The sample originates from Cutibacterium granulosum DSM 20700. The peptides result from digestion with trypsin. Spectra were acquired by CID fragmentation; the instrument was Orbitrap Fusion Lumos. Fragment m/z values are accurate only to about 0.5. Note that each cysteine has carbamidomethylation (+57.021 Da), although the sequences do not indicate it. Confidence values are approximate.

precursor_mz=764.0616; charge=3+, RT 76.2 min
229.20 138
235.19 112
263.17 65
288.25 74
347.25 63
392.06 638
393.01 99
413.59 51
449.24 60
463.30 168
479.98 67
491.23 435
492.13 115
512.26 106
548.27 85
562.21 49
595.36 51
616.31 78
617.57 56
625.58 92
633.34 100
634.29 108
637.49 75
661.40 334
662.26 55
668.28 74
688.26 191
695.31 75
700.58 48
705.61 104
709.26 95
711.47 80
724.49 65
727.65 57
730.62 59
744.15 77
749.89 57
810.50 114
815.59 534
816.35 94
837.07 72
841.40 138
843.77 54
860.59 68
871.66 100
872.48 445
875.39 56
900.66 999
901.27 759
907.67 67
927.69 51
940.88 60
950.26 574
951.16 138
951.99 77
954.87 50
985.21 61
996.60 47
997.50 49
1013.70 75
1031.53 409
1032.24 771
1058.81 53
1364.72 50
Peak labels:
* 512.26 = y4
* 625.58 = y5 +L
* 479.98 = y8++ +DAF
* 815.59 = y14++
* 871.66 = y15++ +I
* 900.66 = y16++ +G
* 950.26 = y17++ +V
* 1031.53 = y18++ +Y
* 688.26 = y18+++
* 229.20 = b2 +VE
* 392.06 = b3 +Y
* 491.23 = b4 +V
* 548.27 = b5 +G
* 661.40 = b6 +I
* 724.49 = b13++
* 1058.81 = b19++
* 463.30 = a4
* 633.34 = a6
* 393.01 = b3 iso1
* 492.13 = b4 iso1
* 662.26 = b6 iso1
Hits:
#1 VEYVGITDDQVLDAFLHLSR: 99%
Modifications: none
Formula: C103H160N26O33
Theoretical neutral mass: 2289.1641 Da
Precursor error: -0.5 ppm
Bonds covered: 10 of 19
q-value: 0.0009
From protein: Tryptophan synthase beta chain (trpB, U1GFH6)
Location: 357-376
Organism: Cutibacterium granulosum
Measured neutral mass: 2289.163 Da